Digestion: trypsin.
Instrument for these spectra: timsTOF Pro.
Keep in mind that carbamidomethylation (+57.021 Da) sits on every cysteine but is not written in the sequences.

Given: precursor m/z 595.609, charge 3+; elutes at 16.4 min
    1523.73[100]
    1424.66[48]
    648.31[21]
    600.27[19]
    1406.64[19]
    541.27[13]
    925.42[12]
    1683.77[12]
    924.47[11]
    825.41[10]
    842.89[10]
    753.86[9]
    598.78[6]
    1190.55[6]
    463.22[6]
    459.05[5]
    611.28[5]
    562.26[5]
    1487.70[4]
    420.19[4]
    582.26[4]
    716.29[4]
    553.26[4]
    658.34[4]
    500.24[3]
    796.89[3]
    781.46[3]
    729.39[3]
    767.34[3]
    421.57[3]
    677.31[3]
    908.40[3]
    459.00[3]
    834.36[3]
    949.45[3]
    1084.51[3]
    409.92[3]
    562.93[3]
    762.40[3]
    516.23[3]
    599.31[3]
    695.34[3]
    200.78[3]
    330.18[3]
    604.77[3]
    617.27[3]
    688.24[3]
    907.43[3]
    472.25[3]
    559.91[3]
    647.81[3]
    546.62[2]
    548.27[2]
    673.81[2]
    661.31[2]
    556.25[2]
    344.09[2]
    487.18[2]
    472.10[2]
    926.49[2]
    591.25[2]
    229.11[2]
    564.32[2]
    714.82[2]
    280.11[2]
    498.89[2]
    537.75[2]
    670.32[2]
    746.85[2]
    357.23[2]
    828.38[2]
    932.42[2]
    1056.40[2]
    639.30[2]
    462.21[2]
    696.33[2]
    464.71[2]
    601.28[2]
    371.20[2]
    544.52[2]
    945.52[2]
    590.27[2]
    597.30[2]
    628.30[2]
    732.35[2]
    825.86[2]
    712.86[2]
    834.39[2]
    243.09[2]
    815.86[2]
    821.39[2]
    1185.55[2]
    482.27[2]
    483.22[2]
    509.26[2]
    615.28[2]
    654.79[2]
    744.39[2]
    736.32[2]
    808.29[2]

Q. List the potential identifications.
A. TCVEVDRPIDHCQR
Posterior probability: 99%
Runners-up: none

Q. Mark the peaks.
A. int. VDR 371.20 | int. DRPI 482.27 | y8++ 541.27 | y4-H2O+ 582.26 | y9-NH3++ 590.27 | y9++ 598.78 | y4+ 600.27 | y10-H2O++ 639.30 | y10++ 648.31 | y12-NH3++ 753.86 | y6+ 828.38 | y7-H2O+ 907.43 | y7-NH3+ 908.40 | y7+ 925.42 | b10+ 1185.55 | y11-H2O+ 1406.64 | y11+ 1424.66 | y12+ 1523.73 | y13+ 1683.77

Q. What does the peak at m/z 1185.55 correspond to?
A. For m/z 1185.55, the assignment is b10+: the first 10 residues (TCVEVDRPID), charge 1+.

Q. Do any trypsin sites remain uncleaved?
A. No missed sites.

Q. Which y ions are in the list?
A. y4, y6, y7, y8, y9, y10, y11, y12 and y13.

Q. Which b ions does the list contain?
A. b10.